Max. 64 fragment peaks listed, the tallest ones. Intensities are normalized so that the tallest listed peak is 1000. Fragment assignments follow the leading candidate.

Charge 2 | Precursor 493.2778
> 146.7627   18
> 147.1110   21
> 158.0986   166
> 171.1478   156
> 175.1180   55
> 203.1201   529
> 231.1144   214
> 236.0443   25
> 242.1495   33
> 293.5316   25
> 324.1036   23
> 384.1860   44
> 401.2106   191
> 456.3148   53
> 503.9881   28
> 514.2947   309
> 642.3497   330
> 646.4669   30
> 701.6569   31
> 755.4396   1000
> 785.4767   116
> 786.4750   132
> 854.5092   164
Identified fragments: 175.1180 -> y1, 401.2106 -> y3, 514.2947 -> y4, 642.3497 -> y5, 755.4396 -> y6, 854.5092 -> y7, 231.1144 -> b2, 384.1860 -> y3-NH3, 203.1201 -> a2, 242.1495 -> int. LQ
Candidate peptides:
1. MVLQLPER: confident, 99%
Modified residues: none
Calculated mass: 984.5426 Da
Precursor mass error: -1.6 ppm
Bond coverage: 6 of 7
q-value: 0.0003
From protein: mRNA export factor RAE1 (RAE1, P78406)
Protein positions: 165-172

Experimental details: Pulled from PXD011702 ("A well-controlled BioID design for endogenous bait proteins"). The sample under study is from Homo sapiens. Conditions of this sample: strain: HCT116; material: cells; treatment: doxorubicin and biotin; dose: doxorubicin 1 µM; biotin 50 µM; time: 24 h; medium: McCoy's 5A with dialyzed FBS; extract: streptavidin enrichment of biotinylated proteins. The protein sample was treated with trypsin for digestion. For these measurements the instrument was Q Exactive. Note that fragments of known charge are reported as if singly charged.